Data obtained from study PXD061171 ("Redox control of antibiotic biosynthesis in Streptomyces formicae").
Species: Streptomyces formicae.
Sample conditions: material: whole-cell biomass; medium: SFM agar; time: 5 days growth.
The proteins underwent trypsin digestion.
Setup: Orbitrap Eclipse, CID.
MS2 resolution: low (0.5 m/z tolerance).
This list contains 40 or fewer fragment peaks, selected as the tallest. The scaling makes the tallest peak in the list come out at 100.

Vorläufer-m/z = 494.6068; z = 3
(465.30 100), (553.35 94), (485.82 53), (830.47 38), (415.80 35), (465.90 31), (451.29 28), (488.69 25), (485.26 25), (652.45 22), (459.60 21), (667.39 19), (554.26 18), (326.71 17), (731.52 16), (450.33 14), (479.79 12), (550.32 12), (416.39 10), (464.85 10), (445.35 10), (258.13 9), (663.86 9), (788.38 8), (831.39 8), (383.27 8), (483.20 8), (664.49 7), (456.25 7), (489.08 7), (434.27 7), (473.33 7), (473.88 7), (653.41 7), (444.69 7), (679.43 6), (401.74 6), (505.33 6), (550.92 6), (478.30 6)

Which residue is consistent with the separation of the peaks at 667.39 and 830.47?
The two peaks differ by 163.08; this matches tyrosine (Y), residue mass 163.06.

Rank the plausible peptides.
[TMTpro]-FASGYVGLQVH - 0.99

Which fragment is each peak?
383.27 (y3), 553.35 (y5), 652.45 (y6), 326.71 (y6^2+), 667.39 (b4), 830.47 (b5), 415.80 (b5^2+), 465.30 (b6^2+), 550.32 (b8^2+), 663.86 (b10^2+), 478.30 (y4-18), 505.33 (b2-18), 456.25 (b6-18^2+), 488.69 (precursor-18^3+), 554.26 (y5 isotope), 653.41 (y6 isotope), 831.39 (b5 isotope)

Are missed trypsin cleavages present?
Zero missed sites.

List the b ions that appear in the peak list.
b4, b5, b6, b8 and b10.

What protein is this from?
Glycosyl hydrolase (KY5_7052c, A0A291QJS6), residues 711 to 721.

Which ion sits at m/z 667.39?
m/z 667.39, ion b4, the first 4 residues (FASG), charge 1+.